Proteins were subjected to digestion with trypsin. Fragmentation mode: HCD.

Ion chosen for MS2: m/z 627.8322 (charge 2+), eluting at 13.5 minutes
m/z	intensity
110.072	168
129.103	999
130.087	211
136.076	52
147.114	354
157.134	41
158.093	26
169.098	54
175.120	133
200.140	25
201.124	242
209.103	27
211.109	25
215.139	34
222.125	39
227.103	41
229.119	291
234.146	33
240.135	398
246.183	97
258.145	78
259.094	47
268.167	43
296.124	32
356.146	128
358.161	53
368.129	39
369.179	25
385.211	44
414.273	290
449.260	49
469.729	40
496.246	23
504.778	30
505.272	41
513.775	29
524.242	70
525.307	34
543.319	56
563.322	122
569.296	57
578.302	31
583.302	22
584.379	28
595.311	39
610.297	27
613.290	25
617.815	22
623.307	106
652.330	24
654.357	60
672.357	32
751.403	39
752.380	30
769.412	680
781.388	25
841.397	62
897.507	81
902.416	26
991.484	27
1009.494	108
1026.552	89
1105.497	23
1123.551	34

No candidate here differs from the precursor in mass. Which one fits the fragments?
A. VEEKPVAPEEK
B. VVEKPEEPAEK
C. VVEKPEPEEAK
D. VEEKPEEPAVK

VEEKPEEPAVK, choice D. In terms of matched b and y ions, the counts are 12 for A, 2 for B, 2 for C and 18 for D.

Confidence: 99%
Assigned peaks:
| m/z | ion |
|---|---|
| 129.103 | y1-H2O |
| 769.412 | y7 |
| 240.135 | int. EK-H2O |
| 147.114 | y1 |
| 229.119 | b2 |
| 414.273 | y4 |
| 201.124 | a2 |
| 130.087 | y1-NH3 |
| 356.146 | int. PEE |
| 1009.494 | b9 |
| 623.307 | int. PEEPAV |
| 246.183 | y2 |
| 1026.552 | y9 |
| 897.507 | y8 |
| 258.145 | int. EK |
| 841.397 | b7 |
| 654.357 | y6-H2O |
| 569.296 | y10-H2O^2 |
| 543.319 | y5 |
| 169.098 | int. PA |
| 358.161 | b3 |
| 449.260 | y8^2 |
| 259.094 | int. EE |
| 385.211 | y7^2 |
| 268.167 | int. PAV |
| 505.272 | y9-NH3^2 |
| 227.103 | int. PE |
| 469.729 | b8^2 |
| 751.403 | y7-H2O |
| 525.307 | y5-H2O |
| 672.357 | y6 |
| 578.302 | y10^2 |
| 504.778 | y9-H2O^2 |
| 752.380 | y7-NH3 |
| 513.775 | y9^2 |
| 991.484 | b9-H2O |
| 211.109 | b2-H2O |
| 496.246 | b9-H2O^2 |
| 583.302 | b5 |